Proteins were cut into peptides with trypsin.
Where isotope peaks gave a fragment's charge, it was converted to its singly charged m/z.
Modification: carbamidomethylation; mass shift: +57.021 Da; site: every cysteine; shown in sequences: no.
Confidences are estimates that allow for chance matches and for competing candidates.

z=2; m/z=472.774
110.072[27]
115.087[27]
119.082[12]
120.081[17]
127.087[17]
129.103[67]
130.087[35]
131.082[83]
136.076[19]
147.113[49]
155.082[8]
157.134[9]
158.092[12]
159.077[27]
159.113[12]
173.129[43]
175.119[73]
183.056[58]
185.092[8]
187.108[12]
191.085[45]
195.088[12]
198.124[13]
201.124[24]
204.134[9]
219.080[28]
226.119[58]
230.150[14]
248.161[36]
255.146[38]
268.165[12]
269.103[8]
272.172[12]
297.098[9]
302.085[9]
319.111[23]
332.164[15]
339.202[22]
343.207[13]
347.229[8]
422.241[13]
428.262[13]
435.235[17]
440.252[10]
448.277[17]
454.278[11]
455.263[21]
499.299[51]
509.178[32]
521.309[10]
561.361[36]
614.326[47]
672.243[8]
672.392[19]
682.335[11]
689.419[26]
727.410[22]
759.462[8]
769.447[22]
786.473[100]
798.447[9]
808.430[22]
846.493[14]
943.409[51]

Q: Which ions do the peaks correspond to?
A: 147.113 y1 +K, 248.161 y2 +T, 347.229 y3 +V, 448.277 y4 +T, 561.361 y5 +L, 689.419 y6 +Q, 786.473 y7 +P, 159.077 b2 +SA, 129.103 y1-18, 130.087 y1-17, 230.150 y2-18, 672.392 y6-17, 769.447 y7-17, 131.082 a2, 339.202 internal-PQL, 440.252 internal-PQLT

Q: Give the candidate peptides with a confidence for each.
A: SAPQLTVTK
How sure: confident

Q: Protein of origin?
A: Coronin (LOC118275221, A0A9R0EXD6, Spodoptera frugiperda), residues 465 to 473; the same sequence is also encoded elsewhere (other genes: 1).

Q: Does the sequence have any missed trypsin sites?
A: No site was missed.

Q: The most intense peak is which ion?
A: The ion y7 accounts for m/z 786.473: the last 7 residues (PQLTVTK), charge 1+.

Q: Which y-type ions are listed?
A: y1, y2, y3, y4, y5, y6 and y7.